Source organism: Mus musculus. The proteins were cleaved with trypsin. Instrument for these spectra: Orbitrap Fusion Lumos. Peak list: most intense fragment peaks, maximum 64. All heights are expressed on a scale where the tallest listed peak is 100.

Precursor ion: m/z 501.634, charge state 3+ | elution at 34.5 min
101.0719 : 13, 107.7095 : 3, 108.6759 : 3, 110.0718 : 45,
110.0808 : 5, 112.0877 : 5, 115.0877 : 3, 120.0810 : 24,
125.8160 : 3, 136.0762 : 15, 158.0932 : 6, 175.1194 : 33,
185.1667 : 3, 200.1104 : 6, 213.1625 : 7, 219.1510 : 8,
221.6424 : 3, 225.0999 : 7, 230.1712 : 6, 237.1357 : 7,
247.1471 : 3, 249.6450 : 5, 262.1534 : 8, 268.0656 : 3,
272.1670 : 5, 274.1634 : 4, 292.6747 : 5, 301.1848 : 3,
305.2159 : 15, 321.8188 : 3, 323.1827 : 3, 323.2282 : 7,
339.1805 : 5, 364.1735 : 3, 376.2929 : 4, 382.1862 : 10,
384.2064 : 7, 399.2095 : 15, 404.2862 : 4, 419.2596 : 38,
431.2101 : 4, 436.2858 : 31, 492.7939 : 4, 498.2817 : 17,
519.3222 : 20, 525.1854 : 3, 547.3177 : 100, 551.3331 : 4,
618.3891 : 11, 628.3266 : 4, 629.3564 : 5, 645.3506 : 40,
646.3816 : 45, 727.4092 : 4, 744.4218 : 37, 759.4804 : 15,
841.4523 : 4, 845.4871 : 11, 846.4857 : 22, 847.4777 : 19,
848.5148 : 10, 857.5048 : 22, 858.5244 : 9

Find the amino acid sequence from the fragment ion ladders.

Precursor: m/z 501.634; charge: 3+; neutral mass: 1501.880 Da.

y ions, from the C-terminus, starting at water plus a proton (19.018):
y1 175.1194: +156.1016 = R
y2 262.1534: +87.0340 = S
y3 399.2095: +137.0561 = H
y4 498.2817: +99.0722 = V
y5 645.3506: +147.0689 = F
y6 744.4218: +99.0712 = V
y7 857.5048: +113.0830 = L/I
End of the y ladder to MH+: 645.38 = a gap, left open

The b series is read from the N-terminus and starts from a proton (1.007):
b1 419.2596: +418.2523 = N with the terminal +304.21
b2 547.3177: +128.0581 = Q
b3 646.3816: +99.0639 = V
b4 759.4804: +113.0988 = L/I

The matching peptide is (+304.21)-NQVLVFVHSR; 1501.869 Da is its calculated mass. These steps cannot tell L from I.

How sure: 0.99
Explained peaks: y1 at 175.12, y2 at 262.15, y3 at 399.21, y3²⁺ at 200.11, y4 at 498.28, y4²⁺ at 249.65, y5 at 645.35, y5²⁺ at 323.18, y6 at 744.42, y7 at 857.50, b1 at 419.26, b2 at 547.32, b3 at 646.38, b4 at 759.48, y1-NH3 at 158.09, y3-NH3 at 382.19, y5-NH3 at 628.33, b3-NH3 at 629.36, a2 at 519.32, a3 at 618.39, internal VL-CO at 185.17, internal VL at 213.16, internal VF-CO at 219.15, internal HS at 225.10, internal VH at 237.14, internal VF at 247.15, internal FVH at 384.21, imm. Q at 101.07, imm. H at 110.07, imm. R-NH3 at 112.09, imm. F at 120.08, tag ion at 305.22